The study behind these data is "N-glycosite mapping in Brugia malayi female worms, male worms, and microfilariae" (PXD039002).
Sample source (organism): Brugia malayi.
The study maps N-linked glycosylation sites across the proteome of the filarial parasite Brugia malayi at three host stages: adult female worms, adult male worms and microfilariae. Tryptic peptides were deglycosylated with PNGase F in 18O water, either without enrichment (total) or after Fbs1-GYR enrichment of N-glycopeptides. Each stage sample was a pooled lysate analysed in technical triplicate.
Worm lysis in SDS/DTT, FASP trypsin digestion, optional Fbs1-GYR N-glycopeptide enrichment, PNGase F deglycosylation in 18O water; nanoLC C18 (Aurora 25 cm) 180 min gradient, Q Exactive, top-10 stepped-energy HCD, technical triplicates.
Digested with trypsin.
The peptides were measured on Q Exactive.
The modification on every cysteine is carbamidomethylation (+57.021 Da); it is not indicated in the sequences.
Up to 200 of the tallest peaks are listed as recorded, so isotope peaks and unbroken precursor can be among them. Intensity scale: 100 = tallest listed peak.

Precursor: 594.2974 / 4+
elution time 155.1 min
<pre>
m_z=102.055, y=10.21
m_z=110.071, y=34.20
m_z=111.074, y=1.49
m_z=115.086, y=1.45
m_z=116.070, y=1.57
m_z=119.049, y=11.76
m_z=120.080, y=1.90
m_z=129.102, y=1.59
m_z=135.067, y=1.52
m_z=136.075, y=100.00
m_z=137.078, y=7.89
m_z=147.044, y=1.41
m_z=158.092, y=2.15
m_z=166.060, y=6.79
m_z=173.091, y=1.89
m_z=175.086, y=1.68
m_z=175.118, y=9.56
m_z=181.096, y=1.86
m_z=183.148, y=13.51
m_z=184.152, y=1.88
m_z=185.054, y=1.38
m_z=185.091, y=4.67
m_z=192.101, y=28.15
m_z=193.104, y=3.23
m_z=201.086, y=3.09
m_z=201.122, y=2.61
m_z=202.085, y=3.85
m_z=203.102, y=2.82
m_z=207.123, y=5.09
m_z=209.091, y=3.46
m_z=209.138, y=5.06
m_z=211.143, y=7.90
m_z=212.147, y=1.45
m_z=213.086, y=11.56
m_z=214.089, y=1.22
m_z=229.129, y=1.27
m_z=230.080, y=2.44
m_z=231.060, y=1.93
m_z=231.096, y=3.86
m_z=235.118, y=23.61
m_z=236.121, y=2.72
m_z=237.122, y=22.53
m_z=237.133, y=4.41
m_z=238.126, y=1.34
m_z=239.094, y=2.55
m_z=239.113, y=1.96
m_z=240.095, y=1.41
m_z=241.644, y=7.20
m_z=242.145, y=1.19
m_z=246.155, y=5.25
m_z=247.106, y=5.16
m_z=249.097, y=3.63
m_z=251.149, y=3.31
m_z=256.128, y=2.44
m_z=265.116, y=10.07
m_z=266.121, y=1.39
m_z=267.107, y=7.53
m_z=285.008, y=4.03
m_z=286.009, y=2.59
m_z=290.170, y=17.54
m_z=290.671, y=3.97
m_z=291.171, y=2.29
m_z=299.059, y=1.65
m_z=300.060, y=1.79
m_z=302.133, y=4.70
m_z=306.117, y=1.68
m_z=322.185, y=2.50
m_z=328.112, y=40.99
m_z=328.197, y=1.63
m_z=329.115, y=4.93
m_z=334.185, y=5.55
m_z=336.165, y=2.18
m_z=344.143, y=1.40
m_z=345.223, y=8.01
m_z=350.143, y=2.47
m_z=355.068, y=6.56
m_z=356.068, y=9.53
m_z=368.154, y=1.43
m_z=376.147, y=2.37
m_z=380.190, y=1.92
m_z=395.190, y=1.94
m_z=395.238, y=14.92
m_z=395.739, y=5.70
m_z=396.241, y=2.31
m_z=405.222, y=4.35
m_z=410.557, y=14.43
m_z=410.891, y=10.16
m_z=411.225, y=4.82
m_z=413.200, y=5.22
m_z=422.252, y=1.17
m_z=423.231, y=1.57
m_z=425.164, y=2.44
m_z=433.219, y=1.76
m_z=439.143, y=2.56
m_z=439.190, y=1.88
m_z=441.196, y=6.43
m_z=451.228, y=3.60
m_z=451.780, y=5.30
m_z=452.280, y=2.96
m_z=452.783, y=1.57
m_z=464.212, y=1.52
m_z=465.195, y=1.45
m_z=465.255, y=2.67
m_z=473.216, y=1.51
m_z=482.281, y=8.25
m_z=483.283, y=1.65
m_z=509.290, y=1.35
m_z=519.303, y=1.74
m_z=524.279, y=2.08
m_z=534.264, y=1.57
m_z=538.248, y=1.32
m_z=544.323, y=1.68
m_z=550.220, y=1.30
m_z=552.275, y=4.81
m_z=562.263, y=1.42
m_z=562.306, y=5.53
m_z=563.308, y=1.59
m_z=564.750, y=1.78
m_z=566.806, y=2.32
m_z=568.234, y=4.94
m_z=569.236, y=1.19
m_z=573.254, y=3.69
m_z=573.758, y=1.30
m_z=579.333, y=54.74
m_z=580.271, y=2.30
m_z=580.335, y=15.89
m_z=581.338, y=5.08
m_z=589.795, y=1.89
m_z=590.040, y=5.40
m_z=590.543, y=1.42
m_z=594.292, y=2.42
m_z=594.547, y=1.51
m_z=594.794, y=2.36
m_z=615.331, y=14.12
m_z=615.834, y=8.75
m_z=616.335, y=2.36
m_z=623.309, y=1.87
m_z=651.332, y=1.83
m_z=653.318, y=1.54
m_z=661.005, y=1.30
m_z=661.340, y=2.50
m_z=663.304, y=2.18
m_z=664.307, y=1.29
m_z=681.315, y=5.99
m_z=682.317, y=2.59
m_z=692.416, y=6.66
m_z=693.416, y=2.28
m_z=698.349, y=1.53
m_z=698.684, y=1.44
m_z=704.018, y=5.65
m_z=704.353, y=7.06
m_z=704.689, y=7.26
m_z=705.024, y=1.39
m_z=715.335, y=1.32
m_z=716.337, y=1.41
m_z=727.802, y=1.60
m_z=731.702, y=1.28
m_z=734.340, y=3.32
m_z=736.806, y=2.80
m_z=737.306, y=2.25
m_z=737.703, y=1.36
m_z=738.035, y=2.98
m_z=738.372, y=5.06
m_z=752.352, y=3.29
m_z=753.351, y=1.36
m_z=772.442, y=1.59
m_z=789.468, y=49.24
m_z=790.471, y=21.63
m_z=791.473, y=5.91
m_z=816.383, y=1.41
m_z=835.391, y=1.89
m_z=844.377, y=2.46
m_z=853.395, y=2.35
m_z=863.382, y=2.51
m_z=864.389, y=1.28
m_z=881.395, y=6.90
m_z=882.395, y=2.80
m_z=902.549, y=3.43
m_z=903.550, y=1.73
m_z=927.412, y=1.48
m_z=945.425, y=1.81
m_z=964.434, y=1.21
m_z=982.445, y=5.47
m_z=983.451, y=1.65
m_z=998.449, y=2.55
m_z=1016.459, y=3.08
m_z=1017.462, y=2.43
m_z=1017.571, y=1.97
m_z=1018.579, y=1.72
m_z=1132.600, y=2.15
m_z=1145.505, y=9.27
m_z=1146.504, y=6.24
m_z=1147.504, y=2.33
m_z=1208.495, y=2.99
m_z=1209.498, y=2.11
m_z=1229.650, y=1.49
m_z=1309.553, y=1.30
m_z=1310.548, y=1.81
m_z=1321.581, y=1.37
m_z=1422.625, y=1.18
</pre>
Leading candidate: YTEALHETAEPDDLPLPHVAR
Conf.: high, 99%
Other possibilities: none found
Chemical formula: C105H160N28O35
Calculated monoisotopic mass: 2373.1601 Da
Precursor error: +0.2 ppm
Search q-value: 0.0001
Measured neutral mass: 2373.160 Da
Residues whose order the peaks leave open: L5-H6
Fragment matches: 136.075 -> imm Y; 579.333 -> y5; 789.468 -> y7; 328.112 -> int. PDD; 110.071 -> imm H; 235.118 -> int. PH; 237.122 -> a2; 790.471 -> y7 isotope; 290.170 -> y5²⁺; 580.335 -> y5 isotope; 395.238 -> y7²⁺; 410.557 -> y11³⁺; 615.331 -> y11²⁺; 183.148 -> int. LP-CO; 213.086 -> int. PD; 102.055 -> imm E; 410.891 -> y11³⁺ isotope; 265.116 -> b2; 175.118 -> y1; 1145.505 -> b10; 615.834 -> y11²⁺ isotope; 482.281 -> y4; 345.223 -> y3; 211.143 -> int. LP; 137.078 -> imm Y isotope; 267.107 -> int. HE; 704.689 -> y19³⁺ 2nd isotope; 241.644 -> y4²⁺; 704.353 -> y19³⁺ isotope; 692.416 -> y6; 441.196 -> int. PDDL; 1146.504 -> b10 isotope; 791.473 -> y7 2nd isotope; 395.739 -> y7²⁺ isotope; 704.018 -> y19³⁺; 334.185 -> int. PHV; 562.306 -> y5-NH3; 590.040 -> p-NH3⁴⁺; 451.780 -> y8²⁺; 246.155 -> y2; 247.106 -> b2-H2O; 207.123 -> int. PH-CO; 581.338 -> y5 2nd isotope; 738.372 -> y20³⁺ 2nd isotope; 209.138 -> int. HV-CO; 329.115 -> int. PDD isotope; 411.225 -> y11³⁺ 2nd isotope; 302.133 -> int. TEA; 185.091 -> int. PD-CO; 237.133 -> int. HV; 405.222 -> int. PHVA; 290.671 -> y5²⁺ isotope; 231.096 -> int. TE; 573.254 -> b10²⁺; 249.097 -> int. HE-H2O; 451.228 -> int. EALH; 902.549 -> y8; 251.149 -> int. LH; 201.086 -> int. EA; 1016.459 -> b9; 738.035 -> y20³⁺ isotope; 452.280 -> y8²⁺ isotope; 203.102 -> int. TE-CO; 736.806 -> b13²⁺; 236.121 -> int. PH isotope; 465.255 -> y4-NH3; 998.449 -> b9-H2O; 322.185 -> int. ALH; 661.340 -> y18³⁺ isotope; 350.143 -> int. HET-H2O; 844.377 -> b7; 1017.462 -> b9 isotope; 594.292 -> p⁴⁺; 376.147 -> b3-H2O; 616.335 -> y11²⁺ 2nd isotope; 594.794 -> p⁴⁺ 2nd isotope; 1147.504 -> b10 2nd isotope; 566.806 -> y10²⁺; 396.241 -> y7²⁺ 2nd isotope; 291.171 -> y5²⁺ 2nd isotope; 693.416 -> y6 isotope; 737.306 -> b13²⁺ isotope; 158.092 -> y1-NH3; 1132.600 -> y10; 1017.571 -> y9; 239.113 -> int. HE-CO; 231.060 -> int. DD; 380.190 -> int. LHE; 589.795 -> p-H2O⁴⁺; 173.091 -> int. TA; 184.152 -> int. LP-CO isotope; 439.190 -> int. HETA; 651.332 -> int. PDDLPL; 945.425 -> b8; 903.550 -> y8 isotope; 1018.579 -> y9 isotope; 544.323 -> int. PLPHV; 483.283 -> y4 isotope; 328.197 -> y3-NH3; 727.802 -> b13-H2O²⁺; 563.308 -> y5-NH3 isotope; 772.442 -> y7-NH3; 452.783 -> y8²⁺ 2nd isotope; 464.212 -> b8-H2O²⁺; 473.216 -> b8²⁺; 594.547 -> p⁴⁺ isotope; 1229.650 -> y11; 111.074 -> imm H isotope; 927.412 -> b8-H2O; 212.147 -> int. LP isotope; 465.195 -> b4; 368.154 -> int. HET; 816.383 -> a7; 344.143 -> int. DDL; 705.024 -> y19³⁺ 3rd isotope; 266.121 -> b2 isotope; 737.703 -> y20³⁺; 509.290 -> y9²⁺; 238.126 -> a2 isotope; 538.248 -> int. PDDLP; 715.335 -> b6; 661.005 -> y18³⁺; 573.758 -> b10²⁺ isotope; 229.129 -> y2-NH3; 214.089 -> int. PD isotope; 242.145 -> y4²⁺ isotope